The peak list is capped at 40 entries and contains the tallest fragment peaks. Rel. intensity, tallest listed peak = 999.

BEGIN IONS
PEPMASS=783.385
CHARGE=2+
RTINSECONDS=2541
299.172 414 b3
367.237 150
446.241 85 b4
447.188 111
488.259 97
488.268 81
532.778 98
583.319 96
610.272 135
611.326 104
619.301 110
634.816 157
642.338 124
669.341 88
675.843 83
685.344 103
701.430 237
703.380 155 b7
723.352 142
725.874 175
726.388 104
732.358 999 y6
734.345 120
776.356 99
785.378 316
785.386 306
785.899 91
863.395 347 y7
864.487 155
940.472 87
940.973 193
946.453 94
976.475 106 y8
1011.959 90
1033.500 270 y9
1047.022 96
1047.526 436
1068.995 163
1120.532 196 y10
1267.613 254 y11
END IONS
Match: NAIFSGLMPLDMEK (90%)
Chemical formula: C69H112N16O21S2 | Share of listed intensity explained: 39% | Bond coverage: 6 of 13 | Observed mass: 1564.755 Da

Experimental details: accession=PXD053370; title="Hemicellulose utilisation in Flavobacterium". Source organism: Flavobacterium sp. F52. Recorded for this sample: strain: DSM2064 (UW101); material: whole cells; medium: minimal A medium with xyloglucan. Digestion protease: trypsin. Analysis was carried out on Orbitrap Fusion.